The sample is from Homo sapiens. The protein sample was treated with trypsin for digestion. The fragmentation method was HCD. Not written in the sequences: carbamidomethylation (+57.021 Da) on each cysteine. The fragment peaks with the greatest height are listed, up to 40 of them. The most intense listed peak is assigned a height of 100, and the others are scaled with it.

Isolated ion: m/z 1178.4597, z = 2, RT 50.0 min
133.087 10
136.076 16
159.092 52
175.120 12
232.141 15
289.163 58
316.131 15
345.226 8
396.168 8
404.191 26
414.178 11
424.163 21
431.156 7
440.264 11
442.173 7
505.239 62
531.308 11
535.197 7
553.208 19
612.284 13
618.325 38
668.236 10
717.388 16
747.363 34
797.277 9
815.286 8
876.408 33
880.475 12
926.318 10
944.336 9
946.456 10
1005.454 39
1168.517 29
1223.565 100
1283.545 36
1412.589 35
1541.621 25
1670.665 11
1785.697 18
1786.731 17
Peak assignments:
175.120  y1 +R
289.163  y2 +N
404.191  y3 +D
505.239  y4 +T
618.325  y5 +L
747.363  y6 +E
876.408  y7 +E
1005.454  y8 +E
1168.517  y9 +Y
1283.545  y10 +D
1412.589  y11 +E
1541.621  y12 +E
1670.665  y13 +E
1785.697  y14 +D
442.173  b4
815.286  b7 +EDE
944.336  b8 +E
424.163  b4-H2O
553.208  b5-H2O
668.236  b6-H2O
797.277  b7-H2O
926.318  b8-H2O
414.178  a4
316.131  WE internal
431.156  WED internal
136.076  Y immonium
159.092  W immonium
Ranking:
1. (pyro)-QGSWEDEEEDYEEELTDNR, confident, 99%
Precursor mass error: +4.8 ppm; Backbone bonds with an ion: 15 of 18; Source protein: Voltage-dependent L-type calcium channel subunit beta-1 (CACNB1, Q02641); Species: Homo sapiens